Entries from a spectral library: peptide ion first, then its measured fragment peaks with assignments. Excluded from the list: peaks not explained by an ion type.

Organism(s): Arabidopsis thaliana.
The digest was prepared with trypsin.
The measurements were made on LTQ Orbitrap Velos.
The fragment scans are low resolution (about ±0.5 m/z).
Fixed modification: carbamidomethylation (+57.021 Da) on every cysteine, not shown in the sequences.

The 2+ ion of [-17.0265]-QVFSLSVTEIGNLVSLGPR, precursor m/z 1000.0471
BEGIN PEAKS
(329.2, 34) <y3>
(442.2, 7) <y4>
(529.3, 58) <y5>
(540.3, 18) <b5-18>
(558.5, 15) <b5>
(627.3, 8) <b6-18>
(628.4, 13) <y6>
(645.4, 9) <b6>
(726.5, 18) <b7-18>
(855.6, 22) <y8>
(912.6, 38) <y9>
(956.5, 43) <b9-18>
(1025.7, 26) <y10>
(1087.7, 37) <b10>
(1154.6, 21) <y11>
(1255.7, 34) <y12>
(1256.9, 25) <y12 isotope>
(1371.8, 31) <b13>
(1424.8, 10) <y14-17>
(1470.8, 100) <b14>
(1472.0, 91) <b14 isotope>
(1557.9, 6) <b15>
(1653.0, 49) <b16-18>
(1653.9, 97) <b16-17>
(1654.8, 9) <b16-17 isotope>
END PEAKS
Certainty: 0.99

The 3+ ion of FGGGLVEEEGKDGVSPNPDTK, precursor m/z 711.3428
BEGIN PEAKS
(248.1, 5) <y2>
(319.2, 3) <b4>
(404.3, 12) <a5>
(414.4, 3) <b5-18>
(432.2, 10) <b5>
(460.3, 3) <y4>
(503.4, 19) <a6>
(513.3, 4) <b6-18>
(531.4, 14) <b6>
(608.0, 10) <y12^2+>
(671.5, 35) <y6>
(737.2, 11) <y14^2+>
(758.4, 43) <y7>
(759.5, 7) <y7 isotope>
(792.6, 14) <y15-18^2+>
(801.6, 64) <y15^2+>
(851.1, 100) <y16^2+>
(857.6, 6) <y8>
(907.5, 7) <y17^2+>
(914.7, 6) <y9>
(936.3, 12) <y18^2+>
(942.9, 7) <b19^2+>
(964.8, 38) <y19^2+>
(992.9, 25) <y20^2+>
(1029.7, 3) <y10>
(1374.9, 7) <b14>
END PEAKS
Certainty: 0.99

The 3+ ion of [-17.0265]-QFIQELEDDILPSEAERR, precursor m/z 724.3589
BEGIN PEAKS
(242.1, 4) <b2-17>
(344.2, 7) <a3>
(372.1, 8) <b3>
(373.1, 2) <b3 isotope>
(422.9, 15) <y7^2+>
(479.6, 15) <y8^2+>
(500.4, 6) <b4>
(535.8, 7) <y9^2+>
(594.8, 27) <y15-18^3+>
(600.9, 34) <y15^3+>
(629.3, 15) <b5>
(638.4, 36) <y16^3+>
(650.7, 19) <y11^2+>
(706.4, 49) <y12-18^2+>
(715.5, 89) <y12^2+>
(772.2, 81) <y13^2+>
(836.6, 100) <y14^2+>
(900.7, 31) <y15^2+>
(957.5, 6) <y8>
(1214.5, 3) <b10>
(1327.7, 2) <b11>
(1328.8, 2) <b11 isotope>
END PEAKS
Certainty: 0.99